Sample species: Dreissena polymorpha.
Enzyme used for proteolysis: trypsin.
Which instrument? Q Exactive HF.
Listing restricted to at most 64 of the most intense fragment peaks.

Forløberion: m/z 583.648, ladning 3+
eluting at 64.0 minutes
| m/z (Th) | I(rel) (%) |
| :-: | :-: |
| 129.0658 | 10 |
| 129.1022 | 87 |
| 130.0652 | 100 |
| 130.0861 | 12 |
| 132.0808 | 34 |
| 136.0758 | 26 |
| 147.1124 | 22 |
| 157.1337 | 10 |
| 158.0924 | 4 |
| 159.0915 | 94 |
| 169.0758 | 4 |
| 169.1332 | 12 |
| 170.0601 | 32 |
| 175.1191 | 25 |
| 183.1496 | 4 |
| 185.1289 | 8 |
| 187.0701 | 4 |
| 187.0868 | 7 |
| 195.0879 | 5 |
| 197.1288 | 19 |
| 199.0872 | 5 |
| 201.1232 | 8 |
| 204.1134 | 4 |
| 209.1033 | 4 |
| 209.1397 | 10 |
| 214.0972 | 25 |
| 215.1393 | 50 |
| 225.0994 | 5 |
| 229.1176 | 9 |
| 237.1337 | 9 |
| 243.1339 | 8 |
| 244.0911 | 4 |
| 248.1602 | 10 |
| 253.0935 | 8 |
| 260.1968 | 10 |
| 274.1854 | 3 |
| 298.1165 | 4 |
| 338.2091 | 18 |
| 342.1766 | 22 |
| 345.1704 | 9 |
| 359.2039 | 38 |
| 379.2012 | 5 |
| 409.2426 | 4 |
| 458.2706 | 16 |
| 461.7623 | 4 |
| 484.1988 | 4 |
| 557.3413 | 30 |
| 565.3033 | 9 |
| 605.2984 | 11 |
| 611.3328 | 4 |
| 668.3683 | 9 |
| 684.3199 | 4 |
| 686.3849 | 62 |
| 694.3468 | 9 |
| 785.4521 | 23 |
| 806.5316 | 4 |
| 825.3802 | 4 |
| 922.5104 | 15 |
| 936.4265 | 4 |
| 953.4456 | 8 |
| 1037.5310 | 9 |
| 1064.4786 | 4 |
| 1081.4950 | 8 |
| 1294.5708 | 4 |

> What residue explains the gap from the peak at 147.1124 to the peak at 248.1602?
The difference is 101.0478, which corresponds to threonine (T), residue mass 101.0477.

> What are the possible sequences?
EILAIKQQMESVMTK 99%

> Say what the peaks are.
129.1022: y1-H2O, 130.0861: y1-NH3, 147.1124: y1, 215.1393: a2, 243.1339: b2, 248.1602: y2, 338.2091: b3-H2O, 379.2012: y3, 409.2426: b4-H2O, 565.3033: y5, 605.2984: y10++, 694.3468: y6, 825.3802: y7, 936.4265: y8-NH3, 953.4456: y8, 1064.4786: y9-NH3, 1081.4950: y9

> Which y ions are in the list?
y1, y2, y3, y5, y6, y7, y8, y9 and y10.

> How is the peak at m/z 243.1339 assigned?
m/z 243.1339, ion b2, the first 2 residues (EI), charge 1+.